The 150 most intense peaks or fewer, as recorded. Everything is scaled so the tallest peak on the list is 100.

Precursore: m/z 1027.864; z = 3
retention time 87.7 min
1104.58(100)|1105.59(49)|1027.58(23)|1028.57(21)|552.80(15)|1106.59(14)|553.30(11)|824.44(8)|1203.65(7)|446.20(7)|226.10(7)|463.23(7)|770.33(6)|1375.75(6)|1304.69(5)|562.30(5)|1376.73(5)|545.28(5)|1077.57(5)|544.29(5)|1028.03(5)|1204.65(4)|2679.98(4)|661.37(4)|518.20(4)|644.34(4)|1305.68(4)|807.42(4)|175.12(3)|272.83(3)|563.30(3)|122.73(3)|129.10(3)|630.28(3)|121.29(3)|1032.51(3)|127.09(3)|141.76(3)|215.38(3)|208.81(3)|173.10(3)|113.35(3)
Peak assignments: y(1) +R at 175.12, y(10) at 1104.58, y(10)^2 at 552.80, y(11) +V at 1203.65, y(12) +T at 1304.69, y(13) +A at 1375.75, b(3) +QYK(+43.01) at 463.23, b(4) +V at 562.30, b(5) +V at 661.37, b(6) +Y at 824.44, b(9) +GPV at 1077.57, b(3)-NH3 at 446.20, b(4)-H2O at 544.29, b(4)-NH3 at 545.28, b(5)-NH3 at 644.34, b(6)-NH3 at 807.42, y(10)^2 M+1 at 553.30, b(4) M+1 at 563.30, y(10) M+1 at 1105.59, y(10) M+2 at 1106.59, y(11) M+1 at 1204.65, y(12) M+1 at 1305.68
What it could be:
* QYK(+43.01)VVYGPVSGGADELATVPGNTNYAVLR, unlikely
Neutral mass: 3080.570 Da

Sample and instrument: The study's record names Anolis carolinensis and Pogona vitticeps. Sample conditions: material: back skin. Proteins were proteolysed with trypsin. Setup: Orbitrap Exploris 480, HCD.